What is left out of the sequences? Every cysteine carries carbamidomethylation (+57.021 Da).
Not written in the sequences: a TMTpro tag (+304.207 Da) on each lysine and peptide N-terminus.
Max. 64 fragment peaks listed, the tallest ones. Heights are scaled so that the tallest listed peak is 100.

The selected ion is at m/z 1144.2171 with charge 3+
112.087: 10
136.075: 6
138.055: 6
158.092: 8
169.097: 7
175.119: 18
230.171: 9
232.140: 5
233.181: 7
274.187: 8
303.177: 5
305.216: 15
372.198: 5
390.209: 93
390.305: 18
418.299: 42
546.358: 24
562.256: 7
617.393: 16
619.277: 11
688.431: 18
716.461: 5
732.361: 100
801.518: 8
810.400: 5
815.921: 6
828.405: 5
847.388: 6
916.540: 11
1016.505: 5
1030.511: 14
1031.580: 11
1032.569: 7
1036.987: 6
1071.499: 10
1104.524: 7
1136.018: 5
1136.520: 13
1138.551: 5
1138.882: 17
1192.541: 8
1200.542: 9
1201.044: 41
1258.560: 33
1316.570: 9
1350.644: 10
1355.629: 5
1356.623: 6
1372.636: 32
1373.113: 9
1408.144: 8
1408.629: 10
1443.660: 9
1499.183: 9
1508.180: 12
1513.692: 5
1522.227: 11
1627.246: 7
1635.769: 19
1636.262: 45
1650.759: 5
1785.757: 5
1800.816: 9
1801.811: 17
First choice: LQAALDDEEAGGRPAMEPGNGSLDLGGDSAGR
Probability: 99%
Other possibilities: n/a
Elemental formula: C134[13C]7H229N41[15N]2O54S
Matched intensity: 66%
Bonds covered: 20 of 31
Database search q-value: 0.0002
Taxon: Homo sapiens
Annotation: R-NH3 immonium = 112.087; y(1)-NH3 = 158.092; int(PA) = 169.097; y(1) = 175.119; y(2) = 232.140; y(3) = 303.177; tag ion = 305.216; y(4)-H2O = 372.198; y(4) = 390.209; a(1) = 390.305; b(1) = 418.299; b(2) = 546.358; y(6) = 562.256; b(3) = 617.393; y(7) = 619.277; b(4) = 688.431; y(8) = 732.361; b(5) = 801.518; b(13)^2 = 815.921; y(9) = 847.388; b(6) = 916.540; y(23)^2 = 1071.499; y(12) = 1104.524; y(24)^2 = 1136.018; y(24)^2 isotope = 1136.520; parent-NH3^3 = 1138.551; parent-NH3^3 isotope = 1138.882; y(25)^2 = 1200.542; y(14)-NH3 = 1258.560; y(15)-NH3 = 1355.629; y(15)-NH3 isotope = 1356.623; y(15) = 1372.636; y(19) = 1800.816; y(19) isotope = 1801.811

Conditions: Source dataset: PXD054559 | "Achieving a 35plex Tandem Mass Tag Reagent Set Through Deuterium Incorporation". The sample analysed here came from Homo sapiens. Sample details: material: cells. Proteins were proteolysed with trypsin. Peptides were fragmented with HCD.